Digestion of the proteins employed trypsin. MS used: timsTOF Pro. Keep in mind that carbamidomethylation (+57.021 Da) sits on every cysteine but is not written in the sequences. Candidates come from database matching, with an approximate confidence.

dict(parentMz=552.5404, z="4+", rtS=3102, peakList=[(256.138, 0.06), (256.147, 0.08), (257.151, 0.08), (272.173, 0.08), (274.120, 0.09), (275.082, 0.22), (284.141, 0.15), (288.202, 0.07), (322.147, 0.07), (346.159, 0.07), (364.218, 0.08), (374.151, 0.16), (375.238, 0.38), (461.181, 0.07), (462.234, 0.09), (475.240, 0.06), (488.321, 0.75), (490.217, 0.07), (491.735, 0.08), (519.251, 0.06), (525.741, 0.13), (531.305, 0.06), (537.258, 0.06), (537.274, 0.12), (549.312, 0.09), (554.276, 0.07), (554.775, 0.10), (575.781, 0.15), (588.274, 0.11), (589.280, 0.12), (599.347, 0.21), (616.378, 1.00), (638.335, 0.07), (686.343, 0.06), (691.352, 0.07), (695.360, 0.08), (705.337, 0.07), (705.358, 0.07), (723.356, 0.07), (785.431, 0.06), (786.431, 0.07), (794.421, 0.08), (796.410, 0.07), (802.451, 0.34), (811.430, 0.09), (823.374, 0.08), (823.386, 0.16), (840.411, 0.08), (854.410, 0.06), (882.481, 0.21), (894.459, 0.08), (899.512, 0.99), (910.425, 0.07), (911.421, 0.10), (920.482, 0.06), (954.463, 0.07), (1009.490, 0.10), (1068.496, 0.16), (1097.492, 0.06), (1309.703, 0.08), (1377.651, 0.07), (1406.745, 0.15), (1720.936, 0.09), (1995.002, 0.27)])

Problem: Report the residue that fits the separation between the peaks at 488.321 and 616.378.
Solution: The two peaks differ by 128.057; this matches glutamine (Q), residue mass 128.059.

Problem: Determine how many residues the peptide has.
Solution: 19 amino acid residues.

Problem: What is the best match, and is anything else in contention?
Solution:
#1 IVGGCVSKPHSWPWQISLR (prob. 99%)

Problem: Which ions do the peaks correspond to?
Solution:
internal-WP-CO 256.147
internal-SW 274.120
internal-GGC 275.082
internal-WP 284.141
y2 288.202
internal-VGGC 374.151
y3 375.238
y4 488.321
y5-NH3 599.347
y5 616.378
y11-NH3++ 695.360
y6-NH3 785.431
b14++ 796.410
y6 802.451
y13++ 811.430
y7-NH3 882.481
y7 899.512
y10 1309.703
y11 1406.745
y14 1720.936
y17 1995.002

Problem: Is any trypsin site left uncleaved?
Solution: It has none.

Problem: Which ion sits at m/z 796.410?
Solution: m/z 796.410 is labelled b14++, which refers to the first 14 residues (IVGGCVSKPHSWPW), charge 2+.

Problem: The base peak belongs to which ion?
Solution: Peak m/z 616.378 -> y5: the last 5 residues (QISLR), charge 1+.